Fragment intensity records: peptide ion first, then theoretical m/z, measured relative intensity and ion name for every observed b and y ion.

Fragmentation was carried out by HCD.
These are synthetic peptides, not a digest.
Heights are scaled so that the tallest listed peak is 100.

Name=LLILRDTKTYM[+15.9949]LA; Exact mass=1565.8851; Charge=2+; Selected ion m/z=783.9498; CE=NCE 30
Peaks
227.175: 100% [b2+]
953.614: 81% [b8+]
682.884: 56% [b11++]
739.426: 56% [b12++]
350.174: 53% [y3+]
724.472: 50% [b6+]
1217.725: 47% [b10+]
825.519: 44% [b7+]
1054.662: 34% [b9+]
340.259: 28% [b3+]
203.139: 22% [y2+]
513.238: 22% [y4+]
670.866: 22% [y11++]
527.835: 16% [b9++]
609.445: 16% [b5+]
843.428: 16% [y7+]
1227.640: 12% [y10+]
614.285: 9% [y5+]
727.408: 9% [y12++]
742.380: 9% [y6+]
1114.556: 9% [y9+]
1340.724: 9% [y11+]
453.344: 6% [b4+]
END

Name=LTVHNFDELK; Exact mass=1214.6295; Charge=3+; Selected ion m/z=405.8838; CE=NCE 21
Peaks
551.780: 100% [y9++]
501.256: 47% [y8++]
451.722: 44% [y7++]
765.378: 12% [y6+]
260.197: 11% [y2+]
215.139: 7% [b2+]
902.437: 7% [y7+]
147.113: 5% [y1+]
504.266: 4% [y4+]
389.239: 3% [y3+]
651.335: 3% [y5+]
956.447: 3% [b8+]
414.206: 1% [b7++]
827.405: 1% [b7+]
END

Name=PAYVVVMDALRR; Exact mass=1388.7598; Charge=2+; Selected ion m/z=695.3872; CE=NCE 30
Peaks
175.119: 100% [y1+]
332.160: 99% [b3+]
515.341: 93% [y4+]
431.229: 80% [b4+]
611.342: 58% [y10++]
169.097: 54% [b2+]
530.297: 51% [b5+]
1215.655: 40% [b11+]
875.433: 37% [b8+]
860.477: 29% [y7+]
959.545: 28% [y8+]
629.366: 27% [b6+]
646.861: 26% [y11++]
630.368: 21% [y5+]
761.409: 19% [y6+]
529.811: 10% [y9++]
480.276: 7% [y8++]
760.406: 7% [b7+]
END

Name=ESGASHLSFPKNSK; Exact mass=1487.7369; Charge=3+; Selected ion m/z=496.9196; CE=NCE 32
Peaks
573.336: 100% [y5+]
636.838: 44% [y12++]
287.171: 38% [y5++]
572.809: 38% [y10++]
529.293: 32% [y9++]
807.436: 31% [y7+]
348.188: 24% [y3+]
680.354: 19% [y13++]
920.520: 19% [y8+]
476.283: 15% [y4+]
720.404: 12% [y6+]
608.328: 11% [y11++]
234.145: 9% [y2+]
460.764: 8% [y8++]
147.113: 7% [y1+]
360.706: 6% [y6++]
671.823: 6% [b13++]
404.222: 5% [y7++]
217.082: 4% [b2+]
682.315: 4% [b7+]
END

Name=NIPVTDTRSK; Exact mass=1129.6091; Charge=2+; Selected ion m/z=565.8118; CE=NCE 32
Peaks
452.248: 100% [y8++]
903.489: 81% [y8+]
707.368: 31% [y6+]
491.294: 15% [y4+]
228.134: 12% [b2+]
806.437: 9% [y7+]
606.321: 3% [y5+]
403.722: 2% [y7++]
508.790: 1% [y9++]
END

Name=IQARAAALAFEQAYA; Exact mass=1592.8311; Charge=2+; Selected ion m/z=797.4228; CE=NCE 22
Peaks
671.367: 100% [b13++]
635.849: 44% [b12++]
752.899: 27% [b14++]
866.521: 18% [b9+]
795.484: 16% [b8+]
253.118: 15% [y2+]
1013.589: 13% [b10+]
571.819: 12% [b11++]
1142.632: 11% [b11+]
1341.727: 10% [b13+]
682.399: 7% [b7+]
1270.690: 7% [b12+]
452.214: 6% [y4+]
611.362: 6% [b6+]
324.155: 5% [y3+]
728.325: 5% [y6+]
799.362: 5% [y7+]
507.298: 4% [b10++]
581.257: 4% [y5+]
242.150: 3% [b2+]
433.764: 2% [b9++]
912.446: 2% [y8+]
469.288: 1% [b4+]
540.325: 1% [b5+]
983.483: 1% [y9+]
1352.696: 1% [y13+]
END

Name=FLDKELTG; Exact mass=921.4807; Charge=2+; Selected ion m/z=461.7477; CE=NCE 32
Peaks
662.336: 100% [y6+]
177.087: 66% [y2+]
775.420: 37% [y7+]
633.324: 36% [b5+]
746.408: 36% [b6+]
261.160: 32% [b2+]
547.309: 18% [y5+]
504.282: 12% [b4+]
376.187: 9% [b3+]
373.708: 4% [b6++]
419.214: 4% [y4+]
424.232: 4% [b7++]
END

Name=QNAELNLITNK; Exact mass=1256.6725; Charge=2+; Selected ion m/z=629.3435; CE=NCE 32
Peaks
362.203: 100% [y3+]
147.113: 48% [y1+]
702.414: 45% [y6+]
261.156: 43% [y2+]
815.499: 43% [y7+]
475.287: 40% [y4+]
243.109: 24% [b2+]
588.372: 23% [y5+]
1015.578: 23% [y9+]
944.541: 21% [y8+]
314.146: 10% [b3+]
1129.621: 7% [y10+]
443.188: 4% [b4+]
670.315: 2% [b6+]
783.400: 2% [b7+]
END

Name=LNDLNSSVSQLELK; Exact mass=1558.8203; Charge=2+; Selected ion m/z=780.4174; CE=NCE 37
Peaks
343.161: 100% [b3+]
228.134: 39% [b2+]
717.414: 34% [y6+]
260.197: 24% [y2+]
502.324: 21% [y4+]
1104.589: 21% [y10+]
990.547: 19% [y9+]
903.515: 16% [y8+]
147.113: 15% [y1+]
816.483: 13% [y7+]
389.239: 11% [y3+]
630.382: 8% [y5+]
1332.701: 5% [y12+]
1217.674: 4% [y11+]
456.245: 3% [b4+]
570.288: 2% [b5+]
END

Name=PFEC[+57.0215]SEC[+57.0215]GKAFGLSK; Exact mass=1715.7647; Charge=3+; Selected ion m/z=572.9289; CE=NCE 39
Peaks
234.145: 100% [y2+]
147.113: 49% [y1+]
245.128: 33% [b2+]
622.356: 27% [y6+]
404.250: 24% [y4+]
347.229: 22% [y3+]
551.319: 22% [y5+]
374.171: 19% [b3+]
807.472: 14% [y8+]
967.503: 12% [y9+]
534.202: 8% [b4+]
1183.578: 8% [y11+]
592.292: 7% [y11++]
484.255: 5% [y9++]
672.308: 5% [y12++]
750.451: 5% [y7+]
1096.546: 5% [y10+]
750.276: 4% [b6+]
1343.608: 3% [y12+]
548.776: 2% [y10++]
736.829: 2% [y13++]
END

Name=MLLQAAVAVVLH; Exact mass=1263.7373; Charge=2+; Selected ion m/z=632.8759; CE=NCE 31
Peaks
245.132: 100% [b2+]
779.477: 78% [y8+]
156.077: 71% [y1+]
708.440: 46% [y7+]
538.335: 35% [y5+]
907.536: 35% [y9+]
269.161: 34% [y2+]
368.229: 28% [y3+]
1020.620: 27% [y10+]
637.403: 26% [y6+]
358.216: 16% [b3+]
486.274: 16% [b4+]
467.298: 12% [y4+]
557.312: 9% [b5+]
454.272: 5% [y9++]
END